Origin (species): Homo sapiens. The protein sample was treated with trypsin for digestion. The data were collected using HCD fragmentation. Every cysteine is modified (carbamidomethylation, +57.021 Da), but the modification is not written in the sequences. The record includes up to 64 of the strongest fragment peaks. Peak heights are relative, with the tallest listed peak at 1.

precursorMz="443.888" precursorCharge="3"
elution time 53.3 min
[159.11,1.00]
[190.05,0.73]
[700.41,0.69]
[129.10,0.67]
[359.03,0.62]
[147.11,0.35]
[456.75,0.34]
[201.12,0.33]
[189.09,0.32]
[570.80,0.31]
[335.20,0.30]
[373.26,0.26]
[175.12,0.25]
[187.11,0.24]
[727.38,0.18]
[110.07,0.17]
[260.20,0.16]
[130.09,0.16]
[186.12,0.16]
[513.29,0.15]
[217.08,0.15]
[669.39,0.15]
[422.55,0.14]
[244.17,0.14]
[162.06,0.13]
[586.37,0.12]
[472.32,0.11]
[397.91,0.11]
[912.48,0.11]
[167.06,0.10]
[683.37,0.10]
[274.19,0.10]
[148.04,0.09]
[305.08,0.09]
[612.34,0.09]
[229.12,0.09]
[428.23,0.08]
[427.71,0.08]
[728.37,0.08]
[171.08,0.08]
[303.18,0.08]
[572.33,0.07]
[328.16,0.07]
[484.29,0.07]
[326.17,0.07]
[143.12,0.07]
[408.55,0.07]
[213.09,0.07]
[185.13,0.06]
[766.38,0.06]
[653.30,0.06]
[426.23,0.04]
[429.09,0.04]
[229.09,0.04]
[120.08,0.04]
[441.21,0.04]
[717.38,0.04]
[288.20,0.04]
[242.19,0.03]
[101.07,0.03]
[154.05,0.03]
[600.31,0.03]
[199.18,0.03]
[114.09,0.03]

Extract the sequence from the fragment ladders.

Precursor: m/z 443.888; charge: 3+; neutral mass: 1328.642 Da.

For the y series, read from the C-terminus and start from water plus a proton (19.018):
y1 147.11: +128.09 = K
y2 260.20: +113.09 = L/I
y4 484.29: +224.09 = a gap consistent with H + S
y5 612.34: +128.05 = Q
y6 727.38: +115.04 = D
y8 912.48: +185.10 = a gap consistent with A + N, or G + K, or G + Q
From the last y ion up to MH+: 417.17 = an open gap

b-ion ladder, read starting at the N-terminus, from a single proton (1.007):
b1 190.05: +189.04 = M(+15.99) with the terminal +42.01
b2 305.08: +115.03 = D

b 305.08 plus y 912.48 differs from the neutral mass plus two protons by 113.10 = L/I

What the steps support is (ac)-M(ox)DL<185.10>DQ<224.09>LK; they leave the rest open. Each L may be isoleucine.

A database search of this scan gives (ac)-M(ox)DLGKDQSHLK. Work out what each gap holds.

- GK: calculated 185.116, observed 185.10
- SH: calculated 224.091, observed 224.09
Total: 1328.639 Da calculated, 1328.642 Da from the precursor.

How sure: 99%
Labelled peaks:
ion	m/z
Imm-Q	101.07
Imm-H	110.07
y1-H2O+	129.10
y1-NH3+	130.09
y1+	147.11
a1+	162.06
b1+	190.05
y2-H2O+	242.19
y2+	260.20
b2+	305.08
precursor-CH4SO+++	422.55
y7++	428.23
y8++	456.75
y4+	484.29
y9++	513.29
y10++	570.80
y5+	612.34
y6+	727.38
y8+	912.48